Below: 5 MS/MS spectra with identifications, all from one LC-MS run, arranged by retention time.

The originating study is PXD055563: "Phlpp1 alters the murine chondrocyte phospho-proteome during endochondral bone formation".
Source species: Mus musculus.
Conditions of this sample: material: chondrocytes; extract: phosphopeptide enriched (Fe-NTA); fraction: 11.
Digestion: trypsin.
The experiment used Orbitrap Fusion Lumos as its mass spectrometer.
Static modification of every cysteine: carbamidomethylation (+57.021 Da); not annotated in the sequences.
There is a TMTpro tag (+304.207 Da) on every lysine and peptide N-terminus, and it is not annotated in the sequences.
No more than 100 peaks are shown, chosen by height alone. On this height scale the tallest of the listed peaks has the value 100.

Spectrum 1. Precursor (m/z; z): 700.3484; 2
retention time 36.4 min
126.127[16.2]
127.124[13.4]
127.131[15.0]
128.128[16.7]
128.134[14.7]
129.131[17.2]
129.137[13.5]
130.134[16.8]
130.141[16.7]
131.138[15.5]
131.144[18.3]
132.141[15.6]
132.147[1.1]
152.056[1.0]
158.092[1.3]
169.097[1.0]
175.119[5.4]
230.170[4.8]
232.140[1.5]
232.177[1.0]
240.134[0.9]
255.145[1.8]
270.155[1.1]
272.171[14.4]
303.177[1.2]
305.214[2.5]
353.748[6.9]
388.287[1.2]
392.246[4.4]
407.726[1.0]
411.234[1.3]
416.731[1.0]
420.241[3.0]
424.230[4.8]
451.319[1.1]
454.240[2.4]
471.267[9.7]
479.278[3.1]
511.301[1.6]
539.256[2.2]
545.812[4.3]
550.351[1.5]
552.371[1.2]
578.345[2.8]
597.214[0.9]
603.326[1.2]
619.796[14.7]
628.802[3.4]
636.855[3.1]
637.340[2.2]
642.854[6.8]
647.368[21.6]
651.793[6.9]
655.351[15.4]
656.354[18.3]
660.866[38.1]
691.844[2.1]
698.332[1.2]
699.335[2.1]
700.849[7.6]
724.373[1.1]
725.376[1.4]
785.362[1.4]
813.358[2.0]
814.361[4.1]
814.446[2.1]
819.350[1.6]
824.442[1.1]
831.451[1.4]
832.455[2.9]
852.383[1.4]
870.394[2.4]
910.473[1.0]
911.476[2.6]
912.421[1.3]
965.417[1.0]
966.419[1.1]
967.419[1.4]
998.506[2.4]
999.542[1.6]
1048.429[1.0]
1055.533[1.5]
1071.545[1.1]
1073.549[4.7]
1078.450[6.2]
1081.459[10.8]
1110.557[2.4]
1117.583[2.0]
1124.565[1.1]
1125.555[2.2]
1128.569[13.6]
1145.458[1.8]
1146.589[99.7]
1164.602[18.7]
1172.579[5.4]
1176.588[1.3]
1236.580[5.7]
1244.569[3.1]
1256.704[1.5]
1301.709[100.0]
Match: SSVS(ph)PSPAAGR
Chance of being right: 0.90
Elemental formula: C49[13C]7H96N15[15N]2O22P; Measured neutral mass: 1398.682 Da
Labelled peaks: 126.13 tag reporter; 127.12 tag reporter; 127.13 tag reporter; 128.13 tag reporter; 128.13 tag reporter; 129.13 tag reporter; 129.14 tag reporter; 130.13 tag reporter; 130.14 tag reporter; 131.14 tag reporter; 131.14 tag reporter; 132.14 tag reporter; 132.15 tag reporter; 158.09 y1-NH3; 175.12 y1; 232.14 y2; 303.18 y3; 305.21 cleaved tag; 392.25 b1; 454.24 y5-NH3; 471.27 y5; 479.28 b2; 550.35 a3; 578.35 b3; 637.34 y7-H2O; 647.37 b4-H3PO4; 655.35 y7; 724.37 y8-H3PO4; 831.45 b6-H3PO4; 910.47 y10-H3PO4; 999.54 b8-H3PO4

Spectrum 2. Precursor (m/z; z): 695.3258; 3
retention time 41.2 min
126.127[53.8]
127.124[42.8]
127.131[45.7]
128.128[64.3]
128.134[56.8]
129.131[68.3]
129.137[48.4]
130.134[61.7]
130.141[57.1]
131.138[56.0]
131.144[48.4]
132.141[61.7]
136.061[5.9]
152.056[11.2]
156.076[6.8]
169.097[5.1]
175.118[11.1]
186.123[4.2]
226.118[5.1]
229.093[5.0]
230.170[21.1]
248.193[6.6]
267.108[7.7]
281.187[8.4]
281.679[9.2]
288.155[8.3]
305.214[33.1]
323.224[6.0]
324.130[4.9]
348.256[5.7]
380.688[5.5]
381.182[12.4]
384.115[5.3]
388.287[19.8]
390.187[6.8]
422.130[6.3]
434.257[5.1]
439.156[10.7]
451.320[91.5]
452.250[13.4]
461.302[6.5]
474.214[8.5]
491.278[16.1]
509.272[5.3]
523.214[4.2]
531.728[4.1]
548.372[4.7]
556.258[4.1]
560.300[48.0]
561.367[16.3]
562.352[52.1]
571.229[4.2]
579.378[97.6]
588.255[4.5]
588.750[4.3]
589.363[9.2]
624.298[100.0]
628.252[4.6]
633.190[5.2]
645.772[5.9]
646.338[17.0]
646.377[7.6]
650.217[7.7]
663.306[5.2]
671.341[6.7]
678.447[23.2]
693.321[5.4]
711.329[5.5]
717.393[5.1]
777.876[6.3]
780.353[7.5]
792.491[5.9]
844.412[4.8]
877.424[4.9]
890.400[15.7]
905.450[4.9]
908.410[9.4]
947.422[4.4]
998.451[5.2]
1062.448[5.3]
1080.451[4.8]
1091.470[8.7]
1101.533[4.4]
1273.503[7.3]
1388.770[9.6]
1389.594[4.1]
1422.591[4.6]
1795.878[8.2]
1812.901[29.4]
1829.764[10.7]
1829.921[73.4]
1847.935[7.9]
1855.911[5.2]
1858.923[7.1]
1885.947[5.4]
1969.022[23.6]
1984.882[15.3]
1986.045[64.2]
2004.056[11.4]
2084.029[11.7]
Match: M(ox)GDSS(ph)QGDNNVQK
Chance of being right: 0.95
Elemental formula: C68[13C]14H137N20[15N]4O34PS; Measured neutral mass: 2082.956 Da
Labelled peaks: 126.13 tag reporter; 127.12 tag reporter; 127.13 tag reporter; 128.13 tag reporter; 128.13 tag reporter; 129.13 tag reporter; 129.14 tag reporter; 130.13 tag reporter; 130.14 tag reporter; 131.14 tag reporter; 131.14 tag reporter; 132.14 tag reporter; 281.68 y2-NH3²⁺; 305.21 cleaved tag; 451.32 y1; 452.25 b1; 509.27 b2; 560.30 b3-CH4SO; 561.37 y2-H2O; 562.35 y2-NH3; 579.38 y2; 624.30 b3; 678.45 y3; 693.32 b4-H2O; 711.33 b4; 780.35 b5-H3PO4; 792.49 y4; 908.41 b6-H3PO4; 1080.45 b8-H3PO4

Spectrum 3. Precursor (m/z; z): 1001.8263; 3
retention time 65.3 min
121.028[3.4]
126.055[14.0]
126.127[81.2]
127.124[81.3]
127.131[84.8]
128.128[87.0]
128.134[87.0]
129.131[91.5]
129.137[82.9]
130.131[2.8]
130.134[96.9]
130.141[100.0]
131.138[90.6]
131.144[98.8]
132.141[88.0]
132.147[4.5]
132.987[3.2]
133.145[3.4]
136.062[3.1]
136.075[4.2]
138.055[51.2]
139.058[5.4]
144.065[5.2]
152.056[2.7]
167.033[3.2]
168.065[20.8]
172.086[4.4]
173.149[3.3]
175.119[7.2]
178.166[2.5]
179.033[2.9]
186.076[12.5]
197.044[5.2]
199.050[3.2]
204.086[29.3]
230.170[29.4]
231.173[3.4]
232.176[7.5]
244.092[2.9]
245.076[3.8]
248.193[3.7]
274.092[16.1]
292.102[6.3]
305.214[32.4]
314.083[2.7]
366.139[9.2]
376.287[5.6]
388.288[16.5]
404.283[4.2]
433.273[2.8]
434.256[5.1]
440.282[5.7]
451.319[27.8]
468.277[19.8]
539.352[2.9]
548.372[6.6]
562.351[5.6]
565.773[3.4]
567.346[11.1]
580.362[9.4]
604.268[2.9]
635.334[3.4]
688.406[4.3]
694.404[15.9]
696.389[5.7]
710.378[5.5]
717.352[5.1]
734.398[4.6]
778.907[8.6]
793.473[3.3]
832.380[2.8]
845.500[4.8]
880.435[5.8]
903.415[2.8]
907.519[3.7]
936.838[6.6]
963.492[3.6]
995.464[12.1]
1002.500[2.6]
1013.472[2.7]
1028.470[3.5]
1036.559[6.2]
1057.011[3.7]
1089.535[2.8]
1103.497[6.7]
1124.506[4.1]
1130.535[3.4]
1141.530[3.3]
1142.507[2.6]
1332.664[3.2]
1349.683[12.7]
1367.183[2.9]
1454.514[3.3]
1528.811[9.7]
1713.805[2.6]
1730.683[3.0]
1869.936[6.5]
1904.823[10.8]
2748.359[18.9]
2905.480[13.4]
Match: YVES(ph)DDEKPTDENVNEK
Chance of being right: 0.99
Elemental formula: C107[13C]21H203N24[15N]6O49P; Measured neutral mass: 3002.457 Da
Labelled peaks: 126.13 tag reporter; 127.12 tag reporter; 127.13 tag reporter; 128.13 tag reporter; 128.13 tag reporter; 129.13 tag reporter; 129.14 tag reporter; 130.13 tag reporter; 130.13 tag reporter; 130.14 tag reporter; 131.14 tag reporter; 131.14 tag reporter; 132.14 tag reporter; 132.15 tag reporter; 133.15 tag reporter; 136.08 imm(Y); 305.21 cleaved tag; 440.28 a1; 451.32 y1; 468.28 b1; 539.35 a2; 562.35 y2-H2O; 567.35 b2; 580.36 y2; 694.40 y3; 696.39 b3; 778.91 b8-H3PO4²⁺; 793.47 y4; 880.44 b5-H3PO4; 907.52 y5; 995.46 b6-H3PO4; 1036.56 y6; 1057.01 b13-H3PO4²⁺; 1124.51 b7-H3PO4; 1332.66 y9-NH3; 1349.68 y9; 1869.94 b11-H3PO4

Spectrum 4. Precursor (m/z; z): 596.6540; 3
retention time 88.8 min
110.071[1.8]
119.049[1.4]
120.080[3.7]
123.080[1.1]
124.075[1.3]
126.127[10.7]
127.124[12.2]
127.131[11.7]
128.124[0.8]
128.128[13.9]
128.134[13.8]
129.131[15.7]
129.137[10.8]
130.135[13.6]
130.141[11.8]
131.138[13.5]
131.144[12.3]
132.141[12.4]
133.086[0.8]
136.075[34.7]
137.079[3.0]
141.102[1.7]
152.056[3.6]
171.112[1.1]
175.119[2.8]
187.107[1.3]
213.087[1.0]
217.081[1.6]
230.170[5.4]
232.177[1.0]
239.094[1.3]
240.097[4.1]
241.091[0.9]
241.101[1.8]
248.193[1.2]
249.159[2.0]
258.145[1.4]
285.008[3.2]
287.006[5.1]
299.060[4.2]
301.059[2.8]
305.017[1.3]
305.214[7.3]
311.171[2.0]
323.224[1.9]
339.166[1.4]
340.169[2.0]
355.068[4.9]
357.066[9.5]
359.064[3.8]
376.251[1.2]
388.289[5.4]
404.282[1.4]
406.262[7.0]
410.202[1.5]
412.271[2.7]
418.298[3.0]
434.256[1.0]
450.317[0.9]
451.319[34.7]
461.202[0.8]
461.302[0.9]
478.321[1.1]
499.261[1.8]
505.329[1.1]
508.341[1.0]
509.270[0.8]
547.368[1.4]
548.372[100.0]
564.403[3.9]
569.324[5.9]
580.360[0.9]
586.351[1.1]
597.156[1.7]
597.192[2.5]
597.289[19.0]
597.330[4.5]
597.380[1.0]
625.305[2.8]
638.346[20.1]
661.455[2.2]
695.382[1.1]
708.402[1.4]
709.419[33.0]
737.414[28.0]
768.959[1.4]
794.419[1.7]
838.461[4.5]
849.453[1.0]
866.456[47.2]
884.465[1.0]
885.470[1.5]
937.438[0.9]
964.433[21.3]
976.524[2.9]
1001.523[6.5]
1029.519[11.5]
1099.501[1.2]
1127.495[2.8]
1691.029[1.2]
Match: TYS(ph)VEYLPK
Chance of being right: 0.99
Elemental formula: C68[13C]14H129N12[15N]4O25P; Measured neutral mass: 1786.940 Da
Labelled peaks: 126.13 tag reporter; 127.12 tag reporter; 127.13 tag reporter; 128.12 tag reporter; 128.13 tag reporter; 128.13 tag reporter; 129.13 tag reporter; 129.14 tag reporter; 130.14 tag reporter; 130.14 tag reporter; 131.14 tag reporter; 131.14 tag reporter; 132.14 tag reporter; 136.08 imm(Y); 137.08 imm(Y) isotope; 305.21 cleaved tag; 406.26 b1; 451.32 y1; 548.37 y2; 569.32 b2; 638.35 b3-H3PO4; 661.46 y3; 737.41 b4-H3PO4; 866.46 b5-H3PO4; 964.43 b5; 1029.52 b6-H3PO4; 1099.50 a6; 1127.50 b6

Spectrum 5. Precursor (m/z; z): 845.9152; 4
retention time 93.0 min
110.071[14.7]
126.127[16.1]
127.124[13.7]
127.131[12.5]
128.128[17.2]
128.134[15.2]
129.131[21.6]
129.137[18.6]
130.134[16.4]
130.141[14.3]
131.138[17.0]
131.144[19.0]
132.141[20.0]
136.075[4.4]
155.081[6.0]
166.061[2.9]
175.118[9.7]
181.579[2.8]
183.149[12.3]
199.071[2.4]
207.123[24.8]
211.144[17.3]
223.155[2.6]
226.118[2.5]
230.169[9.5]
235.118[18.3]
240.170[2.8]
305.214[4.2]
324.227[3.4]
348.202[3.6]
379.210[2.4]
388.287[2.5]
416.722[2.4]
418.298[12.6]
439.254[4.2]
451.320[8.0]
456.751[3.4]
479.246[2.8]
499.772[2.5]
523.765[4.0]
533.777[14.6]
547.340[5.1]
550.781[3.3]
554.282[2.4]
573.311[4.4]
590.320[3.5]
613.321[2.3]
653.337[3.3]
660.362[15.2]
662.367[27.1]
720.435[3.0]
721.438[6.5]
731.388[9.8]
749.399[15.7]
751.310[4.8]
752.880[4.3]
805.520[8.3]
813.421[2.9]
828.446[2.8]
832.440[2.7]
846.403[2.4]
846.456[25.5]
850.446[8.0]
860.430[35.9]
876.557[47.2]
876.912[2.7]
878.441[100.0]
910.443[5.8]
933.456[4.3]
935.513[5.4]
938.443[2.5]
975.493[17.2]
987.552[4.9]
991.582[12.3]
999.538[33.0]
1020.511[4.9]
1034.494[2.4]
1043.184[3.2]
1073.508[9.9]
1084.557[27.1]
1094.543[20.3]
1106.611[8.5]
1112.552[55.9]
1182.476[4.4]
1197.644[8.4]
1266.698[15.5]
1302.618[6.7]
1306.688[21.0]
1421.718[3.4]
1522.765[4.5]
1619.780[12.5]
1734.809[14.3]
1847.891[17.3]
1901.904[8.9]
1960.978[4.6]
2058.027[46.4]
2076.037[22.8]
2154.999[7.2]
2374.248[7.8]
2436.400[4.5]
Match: IEDSEPHIPLIDDT(ph)DAEDDAPTKR
Chance of being right: 0.99
Elemental formula: C129[13C]14H229N32[15N]4O55P; Measured neutral mass: 3379.632 Da
Labelled peaks: 110.07 imm(H); 126.13 tag reporter; 127.12 tag reporter; 127.13 tag reporter; 128.13 tag reporter; 128.13 tag reporter; 129.13 tag reporter; 129.14 tag reporter; 130.13 tag reporter; 130.14 tag reporter; 131.14 tag reporter; 131.14 tag reporter; 132.14 tag reporter; 175.12 y1; 183.15 int(IP-CO); 207.12 int(PH-CO); 211.14 int(IP); 235.12 int(PH); 305.21 cleaved tag; 324.23 int(IPL); 348.20 int(PHI); 418.30 b1; 439.25 int(PLID); 547.34 b2; 554.28 int(PLIDD); 613.32 b8²⁺; 662.37 b3; 731.39 b4-H2O; 749.40 b4; 752.88 y11-H3PO4²⁺; 805.52 y4; 832.44 b12²⁺; 850.45 a5; 860.43 b5-H2O; 876.56 y5; 878.44 b5; 975.49 b6; 991.58 y6; 1084.56 a7; 1094.54 b7-H2O; 1106.61 y7; 1112.55 b7; 1306.69 y9; 1421.72 y10; 1619.78 y12-H3PO4; 1734.81 y13-H3PO4; 1847.89 y14-H3PO4; 1960.98 y15-H3PO4; 2058.03 y16-H3PO4